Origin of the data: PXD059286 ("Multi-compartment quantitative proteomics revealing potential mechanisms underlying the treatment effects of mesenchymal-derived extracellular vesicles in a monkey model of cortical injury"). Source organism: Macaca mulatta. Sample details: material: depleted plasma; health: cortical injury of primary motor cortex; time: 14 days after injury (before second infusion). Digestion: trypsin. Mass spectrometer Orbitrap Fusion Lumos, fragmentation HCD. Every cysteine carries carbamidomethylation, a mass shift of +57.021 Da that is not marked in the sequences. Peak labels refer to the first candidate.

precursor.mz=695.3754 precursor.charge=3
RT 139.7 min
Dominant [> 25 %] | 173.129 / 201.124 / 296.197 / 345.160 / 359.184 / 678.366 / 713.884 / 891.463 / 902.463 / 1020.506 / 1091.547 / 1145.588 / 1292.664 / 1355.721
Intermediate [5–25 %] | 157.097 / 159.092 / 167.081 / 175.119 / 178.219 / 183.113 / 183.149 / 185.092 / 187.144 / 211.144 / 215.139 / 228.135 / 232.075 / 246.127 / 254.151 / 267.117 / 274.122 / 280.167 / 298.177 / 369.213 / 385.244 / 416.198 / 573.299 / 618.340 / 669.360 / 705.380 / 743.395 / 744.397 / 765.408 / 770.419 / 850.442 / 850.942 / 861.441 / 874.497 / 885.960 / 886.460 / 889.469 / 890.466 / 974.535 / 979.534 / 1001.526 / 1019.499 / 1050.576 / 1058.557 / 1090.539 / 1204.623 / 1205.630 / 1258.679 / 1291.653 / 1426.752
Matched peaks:
175.12,y1 +R
618.34,y4 +QLW(+15.99)
765.41,y5 +F
902.46,y6 +H
1001.53,y7 +V
1058.56,y8 +G
1145.59,y9 +S
573.30,y9(2+)
1258.68,y10 +L
1355.72,y11 +P
678.37,y11(2+)
1426.75,y12 +A
713.88,y12(2+)
770.42,y13(2+) +L
850.44,y14(2+) +C
885.96,y15(2+) +A
201.12,b2 +VT
385.24,b4 +LA
359.18,y2-H2O
669.36,y11-H2O(2+)
705.38,y12-NH3(2+)
183.11,b2-H2O
296.20,b3-H2O
173.13,a2
157.10,internal GV
183.15,internal PL-CO
187.14,internal TL-CO
211.14,internal PL
215.14,internal TL
232.08,internal AC
246.13,internal CL-CO
274.12,internal CL
280.17,internal PLS-H2O
298.18,internal PLS
345.16,internal LAC
369.21,internal APLS
416.20,internal ACLA
159.09,imm. W
850.94,y14(2+) iso1
886.46,y15(2+) iso1
Candidates: {"VTLACLAPLSGVHFQLW(+15.99)R": 0.70}